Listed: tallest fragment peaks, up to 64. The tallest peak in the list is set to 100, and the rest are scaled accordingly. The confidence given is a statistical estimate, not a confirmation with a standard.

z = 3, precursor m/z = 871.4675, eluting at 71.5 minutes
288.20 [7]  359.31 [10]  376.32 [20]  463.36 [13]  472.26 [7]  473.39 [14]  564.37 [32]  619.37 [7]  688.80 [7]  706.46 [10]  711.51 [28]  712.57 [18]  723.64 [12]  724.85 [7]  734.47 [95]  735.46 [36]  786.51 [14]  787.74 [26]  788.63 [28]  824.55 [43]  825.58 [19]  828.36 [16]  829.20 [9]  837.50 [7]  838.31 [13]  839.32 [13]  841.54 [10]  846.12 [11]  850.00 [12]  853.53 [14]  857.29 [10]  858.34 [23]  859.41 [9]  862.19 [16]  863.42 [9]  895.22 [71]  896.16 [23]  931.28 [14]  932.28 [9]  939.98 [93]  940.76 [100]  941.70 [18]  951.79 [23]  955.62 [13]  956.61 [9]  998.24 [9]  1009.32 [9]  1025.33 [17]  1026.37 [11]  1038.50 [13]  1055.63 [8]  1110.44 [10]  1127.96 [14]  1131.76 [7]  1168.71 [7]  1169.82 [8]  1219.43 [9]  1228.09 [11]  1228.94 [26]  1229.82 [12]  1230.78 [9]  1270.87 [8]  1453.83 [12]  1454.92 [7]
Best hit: [+229.1629]-EIFDSRGNPTVEVDLFTSK[+229.1629]
Chance of being right: 99%
Elemental formula: C111[13C]8H188N26[15N]2O37
Theoretical neutral mass: 2611.3899 Da
Precursor mass error: -3.5 ppm
Backbone bonds with an ion: 11 of 18
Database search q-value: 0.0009
From protein: Alpha-enolase (ENO1, P06733)
Position in protein: 10-28
Species: Homo sapiens
Precursor neutral mass: 2611.381 Da
Residues whose order the peaks leave open: S5-V11, E12-V13
Peaks accounted for: b4 734.47; y15++ 939.98; b14++ 895.22; y5 824.55; b4 isotope 735.46; y3 564.37; y4 711.51; b15++ 951.79; y1 376.32; y5 isotope 825.58; b16++ 1025.33; y18++ 1127.96; y2 463.36; b11++ 723.64; a4 706.46; b1 359.31; b13++ 837.50; b3 619.37; b8-NH3 1131.76; b2 472.26

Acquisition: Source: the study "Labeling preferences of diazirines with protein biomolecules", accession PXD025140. This one is from Homo sapiens. The sample: strain: SK-N-SH; material: cells; extract: streptavidin enrichment of probe-labelled proteins, tryptic peptides; fraction: fraction 3. Digestion enzyme: trypsin. The mass spectrometer used was Orbitrap Fusion, with CID as the fragmentation method. Fragment m/z values are accurate only to about 0.5.